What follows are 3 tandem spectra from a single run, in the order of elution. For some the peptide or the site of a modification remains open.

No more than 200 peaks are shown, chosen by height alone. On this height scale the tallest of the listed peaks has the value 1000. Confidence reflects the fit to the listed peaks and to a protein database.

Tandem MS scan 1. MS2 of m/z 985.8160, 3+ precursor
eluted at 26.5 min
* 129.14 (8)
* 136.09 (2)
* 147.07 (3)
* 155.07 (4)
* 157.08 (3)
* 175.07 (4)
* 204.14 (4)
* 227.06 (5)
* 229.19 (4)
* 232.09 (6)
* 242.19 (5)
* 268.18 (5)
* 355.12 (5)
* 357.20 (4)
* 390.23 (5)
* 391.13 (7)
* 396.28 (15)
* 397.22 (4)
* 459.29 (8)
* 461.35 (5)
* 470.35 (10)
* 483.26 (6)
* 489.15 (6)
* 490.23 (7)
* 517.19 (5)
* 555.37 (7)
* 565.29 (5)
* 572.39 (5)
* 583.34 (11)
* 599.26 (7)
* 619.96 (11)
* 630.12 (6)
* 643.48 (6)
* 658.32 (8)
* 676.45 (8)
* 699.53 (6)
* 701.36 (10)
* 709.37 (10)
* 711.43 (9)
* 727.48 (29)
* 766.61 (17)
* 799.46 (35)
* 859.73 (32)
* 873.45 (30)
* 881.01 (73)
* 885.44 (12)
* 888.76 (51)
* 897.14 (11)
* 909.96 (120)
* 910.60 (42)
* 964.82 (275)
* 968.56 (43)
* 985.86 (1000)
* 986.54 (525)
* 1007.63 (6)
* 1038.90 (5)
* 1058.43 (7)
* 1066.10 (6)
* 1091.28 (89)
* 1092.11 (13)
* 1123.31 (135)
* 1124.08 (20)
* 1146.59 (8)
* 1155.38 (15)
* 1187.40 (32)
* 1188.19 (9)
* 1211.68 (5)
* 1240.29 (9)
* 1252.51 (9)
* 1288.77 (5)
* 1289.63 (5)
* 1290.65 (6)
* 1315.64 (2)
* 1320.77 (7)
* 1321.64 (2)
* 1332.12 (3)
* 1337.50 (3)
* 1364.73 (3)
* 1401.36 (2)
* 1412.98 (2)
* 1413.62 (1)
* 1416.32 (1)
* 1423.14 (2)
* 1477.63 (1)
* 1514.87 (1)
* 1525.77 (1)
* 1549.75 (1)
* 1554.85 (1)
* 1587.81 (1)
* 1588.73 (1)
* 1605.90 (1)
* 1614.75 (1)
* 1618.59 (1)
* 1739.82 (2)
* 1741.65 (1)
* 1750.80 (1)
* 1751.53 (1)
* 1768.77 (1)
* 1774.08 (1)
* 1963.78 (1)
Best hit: IDSPGLKPASQQVYRKEPYSEEMM(ox)R (50%); else IDSPGLKPASQQVYRKEPYSEEM(ox)MR (50%)
Measured neutral mass: 2954.426 Da
Fragment annotation, assuming the first: 470.35 -> b5 | 555.37 -> a6 | 583.34 -> b6 | 727.48 -> y11-H2O 2+ | 881.01 -> y22 3+ | 909.96 -> y23 3+ | 1058.43 -> y8 | 1123.31 -> b20 2+ or y18 2+ | 1252.51 -> b22 2+ | 1320.77 -> y22 2+

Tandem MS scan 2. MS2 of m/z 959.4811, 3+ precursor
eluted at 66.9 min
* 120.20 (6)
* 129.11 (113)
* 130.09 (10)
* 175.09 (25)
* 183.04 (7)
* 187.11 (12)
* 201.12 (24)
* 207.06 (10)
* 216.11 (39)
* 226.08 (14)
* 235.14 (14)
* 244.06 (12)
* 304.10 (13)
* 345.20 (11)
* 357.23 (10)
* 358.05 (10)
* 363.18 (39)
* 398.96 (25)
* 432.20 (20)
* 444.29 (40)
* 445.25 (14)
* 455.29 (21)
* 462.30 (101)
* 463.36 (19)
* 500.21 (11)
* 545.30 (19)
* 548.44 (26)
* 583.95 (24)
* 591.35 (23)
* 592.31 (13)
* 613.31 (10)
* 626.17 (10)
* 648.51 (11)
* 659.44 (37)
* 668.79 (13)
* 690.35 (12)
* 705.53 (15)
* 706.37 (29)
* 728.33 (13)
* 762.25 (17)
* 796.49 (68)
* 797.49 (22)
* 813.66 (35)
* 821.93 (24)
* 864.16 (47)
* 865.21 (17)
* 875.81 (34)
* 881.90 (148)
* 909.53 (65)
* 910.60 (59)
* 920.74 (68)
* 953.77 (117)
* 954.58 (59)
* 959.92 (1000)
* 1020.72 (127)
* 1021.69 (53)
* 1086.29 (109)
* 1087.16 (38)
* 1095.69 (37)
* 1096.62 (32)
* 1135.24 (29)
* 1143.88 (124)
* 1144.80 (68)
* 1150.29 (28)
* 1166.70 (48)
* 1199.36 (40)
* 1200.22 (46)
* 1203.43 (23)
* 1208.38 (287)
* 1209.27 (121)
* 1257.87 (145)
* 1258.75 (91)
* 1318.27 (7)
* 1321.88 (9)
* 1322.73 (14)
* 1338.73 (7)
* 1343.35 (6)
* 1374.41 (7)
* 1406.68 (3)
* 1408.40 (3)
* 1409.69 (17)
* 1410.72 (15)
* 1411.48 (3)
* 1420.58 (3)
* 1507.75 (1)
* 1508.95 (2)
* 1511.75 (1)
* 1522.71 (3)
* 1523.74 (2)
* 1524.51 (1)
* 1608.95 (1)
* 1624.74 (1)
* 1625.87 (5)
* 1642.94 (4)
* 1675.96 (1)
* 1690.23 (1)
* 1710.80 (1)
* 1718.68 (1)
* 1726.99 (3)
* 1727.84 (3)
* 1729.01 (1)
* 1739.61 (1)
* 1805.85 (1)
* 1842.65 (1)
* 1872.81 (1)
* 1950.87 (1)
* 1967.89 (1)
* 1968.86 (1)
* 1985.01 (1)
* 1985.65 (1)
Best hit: FSKVEDMAELTCLNEASVLHNLKER (99%)
Calculated mass: 2875.4208 Da
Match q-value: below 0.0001
Measured neutral mass: 2875.421 Da
Fragment annotation: 175.09 -> y1 | 207.06 -> a2 | 235.14 -> b2 | 304.10 -> y2 | 345.20 -> b3-H2O | 363.18 -> b3 | 398.96 -> y6 2+ | 432.20 -> y3 | 444.29 -> b4-H2O | 445.25 -> b4-H2O isotope | 462.30 -> b4 | 463.36 -> b4 isotope | 545.30 -> y4 | 548.44 -> y9 2+ | 583.95 -> y10 2+ | 591.35 -> b5 | 648.51 -> y11 2+ | 659.44 -> y5 | 668.79 -> b12-H2O 2+ | 705.53 -> y12 2+ | 706.37 -> b6 | 796.49 -> y6 | 797.49 -> y6 isotope | 813.66 -> y14 2+ | 864.16 -> y15 2+ | 881.90 -> y23 3+ | 909.53 -> y7 | 920.74 -> y16 2+ | 953.77 -> p-H2O 3+ | 1020.72 -> y18 2+ | 1086.29 -> y19 2+ | 1095.69 -> y9 | 1096.62 -> y9 isotope | 1143.88 -> y20 2+ | 1166.70 -> y10 | 1199.36 -> y21-H2O 2+ | 1208.38 -> y21 2+ | 1257.87 -> y22 2+ | 1321.88 -> y23 2+ | 1409.69 -> y12 | 1410.72 -> y12 isotope | 1625.87 -> y14 | 1710.80 -> b15 | 1726.99 -> y15 | 1727.84 -> y15 isotope | 1967.89 -> b18 | 1968.86 -> b18 isotope

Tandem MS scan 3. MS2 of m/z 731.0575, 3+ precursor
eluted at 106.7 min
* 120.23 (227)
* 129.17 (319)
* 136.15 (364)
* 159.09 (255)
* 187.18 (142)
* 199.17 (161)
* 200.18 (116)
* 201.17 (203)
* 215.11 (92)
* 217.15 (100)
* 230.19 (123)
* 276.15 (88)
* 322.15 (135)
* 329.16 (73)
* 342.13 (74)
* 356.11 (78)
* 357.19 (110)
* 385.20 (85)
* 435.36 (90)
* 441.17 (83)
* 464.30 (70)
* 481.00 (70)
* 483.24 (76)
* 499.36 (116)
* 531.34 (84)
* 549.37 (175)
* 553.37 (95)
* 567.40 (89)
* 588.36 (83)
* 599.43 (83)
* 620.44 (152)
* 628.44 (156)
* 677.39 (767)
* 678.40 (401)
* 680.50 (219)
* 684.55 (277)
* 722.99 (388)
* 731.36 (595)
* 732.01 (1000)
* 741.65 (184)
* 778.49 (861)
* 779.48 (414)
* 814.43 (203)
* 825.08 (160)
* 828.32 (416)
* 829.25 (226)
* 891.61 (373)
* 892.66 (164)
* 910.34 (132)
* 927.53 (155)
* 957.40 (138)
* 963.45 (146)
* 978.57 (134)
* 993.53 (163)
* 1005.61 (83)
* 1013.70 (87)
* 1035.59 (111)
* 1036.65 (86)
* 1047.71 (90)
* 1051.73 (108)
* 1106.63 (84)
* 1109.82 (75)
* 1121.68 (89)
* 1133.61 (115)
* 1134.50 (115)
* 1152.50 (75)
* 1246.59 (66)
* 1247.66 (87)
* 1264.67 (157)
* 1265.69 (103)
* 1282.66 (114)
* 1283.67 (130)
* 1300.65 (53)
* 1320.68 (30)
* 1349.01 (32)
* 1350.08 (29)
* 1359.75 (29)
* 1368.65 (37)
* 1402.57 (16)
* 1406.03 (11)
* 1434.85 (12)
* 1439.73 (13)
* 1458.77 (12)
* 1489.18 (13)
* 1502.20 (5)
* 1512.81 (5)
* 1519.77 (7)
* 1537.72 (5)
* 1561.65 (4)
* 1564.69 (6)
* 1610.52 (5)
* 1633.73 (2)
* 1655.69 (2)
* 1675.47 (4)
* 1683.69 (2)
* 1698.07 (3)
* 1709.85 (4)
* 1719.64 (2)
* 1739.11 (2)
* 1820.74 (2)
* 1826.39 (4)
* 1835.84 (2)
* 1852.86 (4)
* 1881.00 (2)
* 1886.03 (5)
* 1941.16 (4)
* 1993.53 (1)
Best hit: LGITNLCVIGGDGSLTGANLFR (99%)
Calculated mass: 2190.1467 Da
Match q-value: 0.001
Measured neutral mass: 2190.151 Da
Fragment annotation: 120.23 -> imm. F | 322.15 -> y2 | 385.20 -> b4 | 435.36 -> y3 | 464.30 -> b9 2+ | 499.36 -> b5 | 531.34 -> y4-H2O | 549.37 -> y4 | 620.44 -> y5 | 677.39 -> y6 | 678.40 -> y6 isotope | 680.50 -> y14-H2O 2+ | 778.49 -> y7 | 779.48 -> y7 isotope | 814.43 -> b8 | 891.61 -> y8 | 892.66 -> y8 isotope | 927.53 -> b9 | 978.57 -> y9 | 1035.59 -> y10 | 1036.65 -> y10 isotope | 1133.61 -> y11-NH3 | 1246.59 -> y13-H2O | 1247.66 -> y13-NH3 | 1264.67 -> y13 | 1265.69 -> y13 isotope | 1282.66 -> b14-H2O | 1283.67 -> b14-NH3 | 1300.65 -> b14 | 1359.75 -> y14-H2O

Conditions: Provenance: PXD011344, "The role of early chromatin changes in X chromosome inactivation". In terms of species, the sample is from Mus musculus. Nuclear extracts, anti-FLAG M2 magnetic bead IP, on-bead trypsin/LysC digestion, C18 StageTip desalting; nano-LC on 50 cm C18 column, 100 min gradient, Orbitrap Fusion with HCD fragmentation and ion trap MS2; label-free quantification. Experimental condition: strain: TX1072 female embryonic stem cell line or derived clone; material: embryonic stem cell nuclear extract; extract: anti-FLAG immunoprecipitation, on-bead digest. Digestion protease: trypsin. Fragmentation was carried out by HCD, with Orbitrap Fusion as the instrument. Fragment masses are of low resolution, good to about 0.5 m/z.